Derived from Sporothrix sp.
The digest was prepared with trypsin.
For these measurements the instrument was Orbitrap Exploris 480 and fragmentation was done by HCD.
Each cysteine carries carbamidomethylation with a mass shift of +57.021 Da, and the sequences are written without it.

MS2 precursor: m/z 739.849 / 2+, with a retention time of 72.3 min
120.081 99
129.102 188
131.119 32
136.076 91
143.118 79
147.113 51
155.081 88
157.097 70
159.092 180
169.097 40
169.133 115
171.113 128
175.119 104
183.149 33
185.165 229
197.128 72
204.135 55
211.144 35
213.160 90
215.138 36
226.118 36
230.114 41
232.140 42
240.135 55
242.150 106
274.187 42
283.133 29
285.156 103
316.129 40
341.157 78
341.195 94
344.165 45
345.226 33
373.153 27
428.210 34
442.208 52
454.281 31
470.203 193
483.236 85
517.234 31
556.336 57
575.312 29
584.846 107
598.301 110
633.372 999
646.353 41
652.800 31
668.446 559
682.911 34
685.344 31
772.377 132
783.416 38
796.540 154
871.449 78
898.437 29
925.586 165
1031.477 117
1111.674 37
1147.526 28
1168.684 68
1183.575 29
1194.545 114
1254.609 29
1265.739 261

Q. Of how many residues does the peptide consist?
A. It contains 12 residues.

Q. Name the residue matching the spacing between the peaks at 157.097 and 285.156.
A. Between the peaks lies a gap of 128.059, matching glutamine (Q), for which the residue mass is 128.059.

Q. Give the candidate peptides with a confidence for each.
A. [Carbamyl]-LQYCVSCAIHGK
Match probability: 90%

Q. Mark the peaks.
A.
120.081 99 n/a
129.102 188 a1+
131.119 32 n/a
136.076 91 imm Y
143.118 79 n/a
147.113 51 y1+
155.081 88 n/a
157.097 70 b1+
159.092 180 n/a
169.097 40 n/a
169.133 115 n/a
171.113 128 n/a
175.119 104 n/a
183.149 33 n/a
185.165 229 n/a
197.128 72 n/a
204.135 55 y2+
211.144 35 n/a
213.160 90 n/a
215.138 36 n/a
226.118 36 n/a
230.114 41 n/a
232.140 42 n/a
240.135 55 n/a
242.150 106 n/a
274.187 42 n/a
283.133 29 n/a
285.156 103 b2+
316.129 40 n/a
341.157 78 n/a
341.195 94 y3+
344.165 45 n/a
345.226 33 n/a
373.153 27 n/a
428.210 34 n/a
442.208 52 n/a
454.281 31 y4+
470.203 193 n/a
483.236 85 n/a
517.234 31 n/a
556.336 57 n/a
575.312 29 n/a
584.846 107 n/a
598.301 110 n/a
633.372 999 n/a
646.353 41 n/a
652.800 31 y11-H2O++
668.446 559 n/a
682.911 34 n/a
685.344 31 y6+
772.377 132 y7+
783.416 38 n/a
796.540 154 n/a
871.449 78 y8+
898.437 29 n/a
925.586 165 n/a
1031.477 117 y9+
1111.674 37 n/a
1147.526 28 n/a
1168.684 68 n/a
1183.575 29 n/a
1194.545 114 y10+
1254.609 29 n/a
1265.739 261 n/a

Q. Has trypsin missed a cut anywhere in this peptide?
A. Zero missed sites.

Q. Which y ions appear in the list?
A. y1, y2, y3, y4, y6, y7, y8, y9 and y10.

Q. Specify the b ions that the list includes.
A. b1 and b2.

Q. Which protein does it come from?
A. 40S ribosomal protein S26 (RPS26A, A0ABP0BCJ2, Sporothrix eucalyptigena), residues 71 to 82 (not unique: other genes encoding it, 1).